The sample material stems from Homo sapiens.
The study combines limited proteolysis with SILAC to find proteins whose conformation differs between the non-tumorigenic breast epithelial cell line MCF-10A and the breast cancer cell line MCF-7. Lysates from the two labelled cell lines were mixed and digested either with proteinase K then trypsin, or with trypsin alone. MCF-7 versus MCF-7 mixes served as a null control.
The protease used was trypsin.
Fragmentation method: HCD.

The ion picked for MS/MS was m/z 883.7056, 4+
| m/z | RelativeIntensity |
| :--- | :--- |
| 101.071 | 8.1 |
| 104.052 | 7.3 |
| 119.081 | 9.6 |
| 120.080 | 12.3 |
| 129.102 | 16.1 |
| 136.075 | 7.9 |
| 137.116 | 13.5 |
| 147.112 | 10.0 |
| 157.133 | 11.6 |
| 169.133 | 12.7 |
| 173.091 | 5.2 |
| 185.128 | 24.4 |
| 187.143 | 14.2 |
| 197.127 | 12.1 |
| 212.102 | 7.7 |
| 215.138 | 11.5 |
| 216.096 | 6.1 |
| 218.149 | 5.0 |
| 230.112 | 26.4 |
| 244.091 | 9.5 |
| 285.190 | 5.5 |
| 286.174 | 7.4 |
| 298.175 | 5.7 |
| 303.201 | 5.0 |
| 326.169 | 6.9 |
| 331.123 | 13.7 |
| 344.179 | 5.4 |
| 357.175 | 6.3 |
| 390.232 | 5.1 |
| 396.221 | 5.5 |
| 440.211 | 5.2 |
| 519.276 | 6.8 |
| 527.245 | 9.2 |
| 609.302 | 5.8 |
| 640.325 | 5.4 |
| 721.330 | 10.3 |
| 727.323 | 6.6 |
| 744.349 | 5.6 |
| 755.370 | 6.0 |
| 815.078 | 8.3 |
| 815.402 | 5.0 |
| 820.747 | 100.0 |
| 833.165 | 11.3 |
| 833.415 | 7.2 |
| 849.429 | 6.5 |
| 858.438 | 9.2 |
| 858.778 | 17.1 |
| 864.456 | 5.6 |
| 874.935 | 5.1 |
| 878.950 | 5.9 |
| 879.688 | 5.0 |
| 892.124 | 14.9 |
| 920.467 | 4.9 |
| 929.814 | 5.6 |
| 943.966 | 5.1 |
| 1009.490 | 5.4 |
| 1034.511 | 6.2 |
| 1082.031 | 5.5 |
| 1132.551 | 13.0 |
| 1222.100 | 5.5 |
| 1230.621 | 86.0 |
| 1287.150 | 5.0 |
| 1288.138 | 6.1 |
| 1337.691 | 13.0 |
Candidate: LATQSNEITIPVTFESRAQLGGPEAAKSDETAAK picked at isotope +1
Match probability: 0.90
Modified residues: none
Elemental formula: C151H248N42O55
Intensity explained: 81%
Bond coverage: 17 of 33
Species: Homo sapiens
Measured neutral mass: 3530.793 Da (M+1 peak)
Order taken from the database: L1-A2, Q4-E7, P11-V12, F14-E15, S16-G22, P23-A25, S28-D29, T31-A32
Assigned peaks:
y24^3	820.747
y24^2	1230.621
internal TQ	230.112
b2	185.128
y25^3 isotope	858.778
y1-H2O	129.102
y26^3	892.124
internal IT-CO	187.143
internal SNE	331.123
y26^2	1337.691
y22^2	1132.551
internal PV-CO	169.133
immonium F	120.080
internal PV	197.127
a2	157.133
internal IT	215.138
y7	721.330
y1	147.112
internal NE	244.091
y25^3	858.438
immonium Q	101.071
internal GGP	212.102
b3	286.174
internal EIT-H2O	326.169
y5	519.276
b7-NH3	727.323
y8	849.429
internal NEI	357.175
internal QS	216.096
y22^3	755.370
precursor-H2O^4	878.950
y12^2	609.302
internal PVT	298.175
y27^3	929.814
b7	744.349
y21^2	1082.031
y24-NH3^2	1222.100
b4-H2O	396.221
internal EIT	344.179
internal AT	173.091
y19^2	943.966
y4	390.232
y2	218.149
y25^2	1287.150
y9	920.467